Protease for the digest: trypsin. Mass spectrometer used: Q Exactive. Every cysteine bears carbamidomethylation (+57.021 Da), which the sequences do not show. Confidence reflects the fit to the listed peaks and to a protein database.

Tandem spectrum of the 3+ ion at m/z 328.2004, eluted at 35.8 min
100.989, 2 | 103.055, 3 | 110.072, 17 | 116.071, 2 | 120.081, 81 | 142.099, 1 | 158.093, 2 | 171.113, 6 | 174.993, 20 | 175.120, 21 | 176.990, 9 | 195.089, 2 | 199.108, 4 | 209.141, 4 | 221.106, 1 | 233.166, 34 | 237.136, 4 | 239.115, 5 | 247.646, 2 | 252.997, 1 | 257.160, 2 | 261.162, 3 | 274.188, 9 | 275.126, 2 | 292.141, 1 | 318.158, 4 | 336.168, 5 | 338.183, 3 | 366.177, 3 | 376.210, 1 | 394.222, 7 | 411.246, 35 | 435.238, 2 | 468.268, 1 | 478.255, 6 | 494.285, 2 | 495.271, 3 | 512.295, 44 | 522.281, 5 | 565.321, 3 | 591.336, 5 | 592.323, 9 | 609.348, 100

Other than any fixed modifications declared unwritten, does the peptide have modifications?
Nope.

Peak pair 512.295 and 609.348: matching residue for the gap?
The gap equals 97.053 and corresponds to proline (P), which has a residue mass of 97.053.

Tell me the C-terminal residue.
R = arginine.

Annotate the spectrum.
110.072 H immonium; 120.081 F immonium; 158.093 y1-NH3; 171.113 internal PT-CO; 175.120 y1; 199.108 internal PT; 209.141 internal HV-CO; 221.106 internal TH-H2O; 233.166 a2; 237.136 internal HV; 239.115 internal TH; 247.646 y4-H2O^2; 257.160 y2-NH3; 261.162 b2; 274.188 y2; 318.158 internal PTH-H2O; 336.168 internal PTH; 338.183 internal THV; 394.222 y3-NH3; 411.246 y3; 435.238 internal PTHV; 494.285 y4-H2O; 495.271 y4-NH3; 512.295 y4; 591.336 y5-H2O; 592.323 y5-NH3; 609.348 y5

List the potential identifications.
{"IFIPTHVR": "near certain"}

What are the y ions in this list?
y1, y2, y3, y4 and y5.

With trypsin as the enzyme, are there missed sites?
The peptide contains none.